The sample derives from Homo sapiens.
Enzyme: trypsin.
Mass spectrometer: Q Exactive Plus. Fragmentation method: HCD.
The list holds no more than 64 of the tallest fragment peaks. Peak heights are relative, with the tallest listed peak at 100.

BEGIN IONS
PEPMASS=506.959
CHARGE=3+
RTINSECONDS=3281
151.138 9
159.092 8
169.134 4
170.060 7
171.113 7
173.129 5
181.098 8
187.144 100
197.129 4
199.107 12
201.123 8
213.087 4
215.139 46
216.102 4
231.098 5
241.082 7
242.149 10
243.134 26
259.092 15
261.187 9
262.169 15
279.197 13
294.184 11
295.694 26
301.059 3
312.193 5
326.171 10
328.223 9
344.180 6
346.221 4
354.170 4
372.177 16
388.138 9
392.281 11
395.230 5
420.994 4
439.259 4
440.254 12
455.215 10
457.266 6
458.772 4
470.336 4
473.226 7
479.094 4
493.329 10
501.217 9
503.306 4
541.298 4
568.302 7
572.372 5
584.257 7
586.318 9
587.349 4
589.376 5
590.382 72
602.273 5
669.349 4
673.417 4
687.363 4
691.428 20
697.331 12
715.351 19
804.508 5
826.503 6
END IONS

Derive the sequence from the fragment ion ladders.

The precursor at m/z 506.959, charge 3+, has a neutral mass of 1517.855 Da.

y ladder, read from the C-terminal end, beginning with water plus a proton (19.018):
y1 151.138: +132.120 = K(+4.03)
y2 279.197: +128.059 = Q
y3 392.281: +113.084 = L/I
y4 493.329: +101.048 = T
y5 590.382: +97.053 = P
y6 691.428: +101.046 = T
y7 804.508: +113.080 = L/I
Step from the final y ion to the whole peptide (MH+): 714.35 = a stretch of undetermined residues

b fragments, read from the N-terminus, starting with one proton (1.007):
b2 215.139: +214.132 = a gap that fits L/I + T (order open)
b3 328.223: +113.084 = L/I
b4 457.266: +129.043 = E
b6 715.351: +258.085 = a mass that would fit E + E

Putting the steps together: (214.132 Da)LE(258.085 Da)LTPTLQK[+4.0251]. This is not a full sequence. L is written for L/I.

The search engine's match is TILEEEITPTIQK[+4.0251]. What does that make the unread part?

214.132: TI, 214.132 by calculation
258.085: EE, 258.085 by calculation
Whole peptide: calculated 1517.849 Da, measured 1517.855.

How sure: 99%
Peak annotations: {"187.14": "a2", "590.38": "y5", "215.14": "b2", "295.69": "y5^2", "243.13": "internal LE", "691.43": "y6", "715.35": "b6", "372.18": "internal LEE", "262.17": "y2-NH3", "259.09": "internal EE", "279.20": "y2", "440.25": "internal PTIQ", "199.11": "internal TP", "392.28": "y3", "493.33": "y4", "326.17": "internal EIT-H2O", "242.15": "internal IQ", "261.19": "y2-H2O", "501.22": "internal LEEE", "328.22": "b3", "151.14": "y1", "388.14": "internal EEE", "181.10": "internal TP-H2O", "241.08": "internal EE-H2O", "171.11": "internal TP-CO", "473.23": "internal EEIT", "568.30": "b5-H2O", "457.27": "b4", "344.18": "internal EIT", "804.51": "y7", "231.10": "internal EE-CO", "312.19": "internal ITP", "572.37": "y5-H2O", "197.13": "b2-H2O", "673.42": "y6-H2O", "458.77": "y8-NH3^2", "439.26": "b4-H2O", "346.22": "y6^2"}